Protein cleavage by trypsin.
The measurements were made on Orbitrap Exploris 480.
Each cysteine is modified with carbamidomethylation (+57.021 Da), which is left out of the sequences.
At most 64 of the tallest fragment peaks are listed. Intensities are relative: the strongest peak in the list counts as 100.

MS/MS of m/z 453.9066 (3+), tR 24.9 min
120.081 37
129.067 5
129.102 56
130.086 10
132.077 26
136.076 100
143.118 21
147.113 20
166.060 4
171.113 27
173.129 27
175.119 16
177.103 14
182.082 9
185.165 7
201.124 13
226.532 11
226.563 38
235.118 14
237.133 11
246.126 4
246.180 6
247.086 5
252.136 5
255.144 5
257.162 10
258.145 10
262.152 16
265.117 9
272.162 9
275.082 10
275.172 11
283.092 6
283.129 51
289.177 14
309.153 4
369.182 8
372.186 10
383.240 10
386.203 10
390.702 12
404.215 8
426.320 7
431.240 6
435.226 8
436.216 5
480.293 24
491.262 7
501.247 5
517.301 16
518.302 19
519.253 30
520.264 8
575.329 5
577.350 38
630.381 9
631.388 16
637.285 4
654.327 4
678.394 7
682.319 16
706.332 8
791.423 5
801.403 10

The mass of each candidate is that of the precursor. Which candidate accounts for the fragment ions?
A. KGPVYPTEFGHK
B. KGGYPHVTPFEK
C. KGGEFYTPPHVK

KGGEFYTPPHVK, option C. Series b and y, matched ions: 2 for A, 2 for B and 10 for C.

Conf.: almost certain, 99%
Assignments:
- imm. F, 120.081
- y1-H2O, 129.102
- y1-NH3, 130.086
- imm. Y, 136.076
- y1, 147.113
- y2, 246.180
- y5²⁺, 289.177
- b4, 372.186
- y3, 383.240
- internal PPHV, 431.240
- y4, 480.293
- a5, 491.262
- b5-H2O, 501.247
- b5, 519.253
- y5, 577.350
- a6, 654.327
- y6, 678.394
- b6, 682.319